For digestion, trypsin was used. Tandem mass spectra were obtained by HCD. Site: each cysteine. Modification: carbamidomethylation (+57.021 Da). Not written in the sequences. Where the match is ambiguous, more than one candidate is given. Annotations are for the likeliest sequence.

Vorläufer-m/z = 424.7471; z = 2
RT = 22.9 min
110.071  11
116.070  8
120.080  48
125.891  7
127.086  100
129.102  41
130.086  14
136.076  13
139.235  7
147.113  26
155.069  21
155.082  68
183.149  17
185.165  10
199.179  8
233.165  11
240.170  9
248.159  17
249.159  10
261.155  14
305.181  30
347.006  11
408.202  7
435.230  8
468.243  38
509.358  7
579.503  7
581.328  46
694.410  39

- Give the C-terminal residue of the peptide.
  K = lysine.

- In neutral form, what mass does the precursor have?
  847.480 Da [(m/z − 1.00728) × 2].

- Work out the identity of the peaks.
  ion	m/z
a2	127.09
y1-H2O	129.10
y1-NH3	130.09
Y immonium	136.08
y1	147.11
b2	155.08
a3	240.17
y2	248.16
y3	305.18
y4	468.24
y5	581.33
y6	694.41

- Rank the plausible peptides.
  1) GPILYGTK (99%)

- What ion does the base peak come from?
  At m/z 127.086: a2, corresponding to the first 2 residues (GP), charge 1+, minus CO.

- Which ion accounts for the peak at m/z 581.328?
  What appears at m/z 581.328 is y5, namely the last 5 residues (LYGTK), charge 1+.

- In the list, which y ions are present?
  y1, y2, y3, y4, y5 and y6.